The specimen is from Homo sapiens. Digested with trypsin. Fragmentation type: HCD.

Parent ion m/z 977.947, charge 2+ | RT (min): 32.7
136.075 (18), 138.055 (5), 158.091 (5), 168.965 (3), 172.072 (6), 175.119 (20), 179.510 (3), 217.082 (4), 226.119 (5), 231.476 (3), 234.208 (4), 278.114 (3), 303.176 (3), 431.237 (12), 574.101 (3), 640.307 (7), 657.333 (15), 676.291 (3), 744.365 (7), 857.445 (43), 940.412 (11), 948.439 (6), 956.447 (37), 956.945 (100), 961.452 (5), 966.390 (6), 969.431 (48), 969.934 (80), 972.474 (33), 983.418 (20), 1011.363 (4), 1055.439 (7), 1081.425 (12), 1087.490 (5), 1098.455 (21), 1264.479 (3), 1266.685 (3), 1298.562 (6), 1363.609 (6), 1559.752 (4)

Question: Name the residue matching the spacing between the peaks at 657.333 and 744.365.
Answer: That is a gap of 87.032, so it matches serine (S) (residue mass 87.032).

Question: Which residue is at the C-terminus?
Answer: R (arginine).

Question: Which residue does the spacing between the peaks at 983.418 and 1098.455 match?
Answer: Delta = 115.037; match: aspartate (D) (residue mass 115.027).

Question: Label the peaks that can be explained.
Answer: {"136.075": "immonium Y", "158.091": "y1-17", "175.119": "y1", "278.114": "b2", "303.176": "y2", "431.237": "y3", "640.307": "y5-17", "657.333": "y5", "744.365": "y6", "857.445": "y7", "966.390": "b8-17", "969.431": "precursor-17^2+", "969.934": "precursor-17^2+ iso1", "972.474": "y8", "983.418": "b8", "1081.425": "b9-17", "1087.490": "y9", "1098.455": "b9", "1298.562": "b11", "1363.609": "y11"}

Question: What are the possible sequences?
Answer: (carb)-AYTGREFDDLSPEQQR
Estimated probability: 0.99

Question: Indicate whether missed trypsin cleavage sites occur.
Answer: Total missed: 1 (after R5).